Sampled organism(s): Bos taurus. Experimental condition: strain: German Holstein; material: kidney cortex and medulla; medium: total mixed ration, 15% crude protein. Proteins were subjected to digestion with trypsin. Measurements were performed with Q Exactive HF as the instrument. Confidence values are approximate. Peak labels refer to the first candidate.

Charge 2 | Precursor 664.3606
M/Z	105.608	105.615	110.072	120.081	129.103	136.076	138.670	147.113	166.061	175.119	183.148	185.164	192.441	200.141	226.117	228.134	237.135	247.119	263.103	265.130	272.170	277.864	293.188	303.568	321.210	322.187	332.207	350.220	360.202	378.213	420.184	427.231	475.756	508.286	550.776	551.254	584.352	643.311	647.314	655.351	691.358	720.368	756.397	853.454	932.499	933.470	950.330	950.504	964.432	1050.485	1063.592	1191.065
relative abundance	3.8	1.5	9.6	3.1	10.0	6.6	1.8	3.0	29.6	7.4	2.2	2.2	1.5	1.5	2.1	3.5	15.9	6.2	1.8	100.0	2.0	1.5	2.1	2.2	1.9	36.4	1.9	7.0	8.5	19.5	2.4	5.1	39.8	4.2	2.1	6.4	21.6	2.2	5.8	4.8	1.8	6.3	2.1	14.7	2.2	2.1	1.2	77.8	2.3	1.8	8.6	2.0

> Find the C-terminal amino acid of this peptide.
That is arginine (R).

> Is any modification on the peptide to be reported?
Modified: yes (formylation on the N-terminus).

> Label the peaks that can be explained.
175.119 y1 +R | 584.352 y6 | 756.397 y8 +GD | 853.454 y9 +P | 427.231 y9 2+ | 950.504 y10 +P | 475.756 y10 2+ | 1063.592 y11 +L | 166.061 b1 +[+27.9949]-H | 265.130 b2 +V | 378.213 b3 +L | 932.499 y10-H2O | 247.119 b2-H2O | 360.202 b3-H2O | 237.135 a2 | 350.220 a3 | 655.351 precursor-H2O 2+ | 226.117 int. PAG | 110.072 Imm-H

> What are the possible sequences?
[+27.9949]-HVLPPGDAPAGLR 90%

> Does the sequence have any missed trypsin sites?
Count: 0.

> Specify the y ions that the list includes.
y1, y6, y8, y9, y10 and y11.

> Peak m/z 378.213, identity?
The ion at m/z 378.213 is b3, corresponding to the first 3 residues (HVL), charge 1+.

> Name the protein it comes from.
Dihydropyrimidinase (DPYS, E1BFN6), residues 75 to 87.